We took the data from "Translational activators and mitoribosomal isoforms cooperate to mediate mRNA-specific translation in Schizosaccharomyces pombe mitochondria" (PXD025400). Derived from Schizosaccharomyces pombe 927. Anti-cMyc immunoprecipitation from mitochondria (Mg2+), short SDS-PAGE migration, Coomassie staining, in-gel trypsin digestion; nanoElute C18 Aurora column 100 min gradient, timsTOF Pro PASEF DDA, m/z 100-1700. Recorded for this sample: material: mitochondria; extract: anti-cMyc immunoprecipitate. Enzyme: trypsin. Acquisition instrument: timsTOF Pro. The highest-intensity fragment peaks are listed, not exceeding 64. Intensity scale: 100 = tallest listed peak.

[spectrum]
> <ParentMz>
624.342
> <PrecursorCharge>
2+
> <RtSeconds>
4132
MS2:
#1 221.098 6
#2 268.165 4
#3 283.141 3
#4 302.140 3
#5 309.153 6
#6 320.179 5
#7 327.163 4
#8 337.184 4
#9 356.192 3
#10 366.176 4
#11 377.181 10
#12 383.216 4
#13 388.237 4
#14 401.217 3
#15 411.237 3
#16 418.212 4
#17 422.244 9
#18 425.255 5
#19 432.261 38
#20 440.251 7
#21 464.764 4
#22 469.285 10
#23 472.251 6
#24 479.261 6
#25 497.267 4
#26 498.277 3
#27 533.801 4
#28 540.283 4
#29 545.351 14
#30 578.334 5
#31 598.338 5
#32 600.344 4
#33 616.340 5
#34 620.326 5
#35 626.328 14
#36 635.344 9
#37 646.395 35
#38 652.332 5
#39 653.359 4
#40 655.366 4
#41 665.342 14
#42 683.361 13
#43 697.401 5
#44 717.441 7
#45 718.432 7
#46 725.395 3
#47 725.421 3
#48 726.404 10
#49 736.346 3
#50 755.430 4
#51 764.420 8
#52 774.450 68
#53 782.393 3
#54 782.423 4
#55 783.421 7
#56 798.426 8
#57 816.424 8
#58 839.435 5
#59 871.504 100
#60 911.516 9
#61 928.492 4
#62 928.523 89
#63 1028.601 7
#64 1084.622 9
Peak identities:
m/z 283.141: internal GPGA
m/z 377.181: b4
m/z 401.217: internal TIW
m/z 432.261: y3
m/z 440.251: internal PGATI
m/z 464.764: y9^2+
m/z 533.801: y11-18^2+
m/z 545.351: y4
m/z 626.328: internal PGATIW
m/z 646.395: y5
m/z 717.441: y6
m/z 774.450: y7
m/z 798.426: b9-18
m/z 816.424: b9
m/z 871.504: y8
m/z 928.523: y9
m/z 1084.622: y11
Best candidate: YGVGPGATIWVK
Confidence: almost certain
Modified residues: none
Chemical formula: C60H90N14O15
Theoretical neutral mass: 1246.6710 Da
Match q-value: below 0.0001
Organism: Schizosaccharomyces pombe
Neutral mass: 1246.669 Da